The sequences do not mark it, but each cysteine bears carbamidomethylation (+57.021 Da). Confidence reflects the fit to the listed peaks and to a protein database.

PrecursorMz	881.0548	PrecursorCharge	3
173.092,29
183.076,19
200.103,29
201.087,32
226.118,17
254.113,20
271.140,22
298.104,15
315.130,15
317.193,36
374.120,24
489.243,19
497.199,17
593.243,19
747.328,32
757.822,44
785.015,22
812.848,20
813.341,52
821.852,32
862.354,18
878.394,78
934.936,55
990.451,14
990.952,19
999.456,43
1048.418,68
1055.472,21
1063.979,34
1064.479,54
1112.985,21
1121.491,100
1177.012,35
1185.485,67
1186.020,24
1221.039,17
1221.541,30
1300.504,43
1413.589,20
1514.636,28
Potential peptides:
1. EAAQDEELLQTLDHGEDEEGDAAR (99%)
Modifications: none
Chemical formula: C106H165N31O48
Precursor error: +0.1 ppm
Intensity explained: 94%
Backbone bonds with an ion: 15 of 23
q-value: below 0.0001
Source protein: Eukaryotic translation initiation factor 3 subunit E (TGME49_273520, A0A125YQR2)
Position in protein: 212-235
Observed mass: 2640.143 Da
Assigned peaks:
173.092,29 a2
183.076,19 b2-H2O
200.103,29 internal AQ
201.087,32 b2
226.118,17 ?
254.113,20 b3-H2O
271.140,22 internal AAQ
298.104,15 ?
315.130,15 internal AQD
317.193,36 y3
374.120,24 internal DEE
489.243,19 y5
497.199,17 b5-H2O
593.243,19 y11(2+)
747.328,32 y7
757.822,44 y14(2+)
785.015,22 ?
812.848,20 y15-H2O(2+)
813.341,52 y15-NH3(2+)
821.852,32 y15(2+)
862.354,18 y8
878.394,78 y16(2+)
934.936,55 y17(2+)
990.451,14 y18-H2O(2+)
990.952,19 y18-NH3(2+)
999.456,43 b9
1048.418,68 y10
1055.472,21 y19-NH3(2+)
1063.979,34 y19(2+)
1064.479,54 y19(2+) 13C
1112.985,21 y20-NH3(2+)
1121.491,100 y20(2+)
1177.012,35 y21-NH3(2+)
1185.485,67 y11
1186.020,24 ?
1221.039,17 y22(2+)
1221.541,30 y22(2+) 13C
1300.504,43 y12
1413.589,20 y13
1514.636,28 y14

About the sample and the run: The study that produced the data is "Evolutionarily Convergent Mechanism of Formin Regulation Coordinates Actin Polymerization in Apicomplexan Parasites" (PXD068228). The material is from Toxoplasma gondii ME49. Digestion protease: trypsin. Note that the instrument was Orbitrap Eclipse.